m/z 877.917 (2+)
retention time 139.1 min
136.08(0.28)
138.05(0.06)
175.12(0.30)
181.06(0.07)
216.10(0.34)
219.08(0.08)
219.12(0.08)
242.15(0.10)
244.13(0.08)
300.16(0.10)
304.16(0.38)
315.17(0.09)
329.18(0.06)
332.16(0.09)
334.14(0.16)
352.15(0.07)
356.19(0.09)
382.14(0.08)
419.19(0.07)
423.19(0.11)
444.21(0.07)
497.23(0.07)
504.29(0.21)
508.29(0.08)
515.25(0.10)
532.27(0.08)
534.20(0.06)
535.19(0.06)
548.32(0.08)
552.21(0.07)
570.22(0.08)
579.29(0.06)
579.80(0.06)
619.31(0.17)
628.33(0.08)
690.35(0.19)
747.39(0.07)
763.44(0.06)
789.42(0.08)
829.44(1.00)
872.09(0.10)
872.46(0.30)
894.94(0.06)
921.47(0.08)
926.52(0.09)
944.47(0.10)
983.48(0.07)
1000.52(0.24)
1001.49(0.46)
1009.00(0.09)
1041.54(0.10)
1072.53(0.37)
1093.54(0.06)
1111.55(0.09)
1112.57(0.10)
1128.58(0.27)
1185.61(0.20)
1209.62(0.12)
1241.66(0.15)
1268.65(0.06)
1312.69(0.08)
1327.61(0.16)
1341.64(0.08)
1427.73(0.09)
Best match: STYAM[Oxidation]LAGDPSILDER
Posterior probability: 99%
Mods: oxidation on M5; Molecular formula: C74H119N19O28S; Intensity explained: 51%; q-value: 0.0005; Peptide ends: one end was not made by the enzyme; Stretches of unproven order: S1-Y3, P10-I12
Ion assignments:
m/z 136.08: imm. Y
m/z 175.12: y1
m/z 219.08: internal-AM[Oxidation]
m/z 242.15: internal-LAG
m/z 304.16: y2
m/z 332.16: internal-AM[Oxidation]L
m/z 334.14: b3-H2O
m/z 352.15: b3
m/z 382.14: internal-YAM[Oxidation]
m/z 419.19: y3
m/z 423.19: b4
m/z 515.25: y4-NH3
m/z 532.27: y4
m/z 552.21: b5-H2O
m/z 570.22: b5
m/z 619.31: b6-CH4SO
m/z 628.33: y5-NH3
m/z 829.44: y7
m/z 944.47: y8
m/z 983.48: y9-H2O
m/z 1001.49: y9
m/z 1072.53: y10
m/z 1185.61: y11
m/z 1268.65: y12-CH4SO

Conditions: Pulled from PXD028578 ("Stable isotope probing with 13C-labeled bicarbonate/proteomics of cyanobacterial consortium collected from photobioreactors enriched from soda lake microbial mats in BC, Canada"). Taxonomy: Phormidium sp. OSCR. Experimental condition: material: cell pellet; treatment: 13C-bicarbonate (2% 13C); setting: stirred photobioreactor, 16:8 h light:dark. Protein digestion was performed with trypsin. Spectra were recorded on Q Exactive using HCD fragmentation.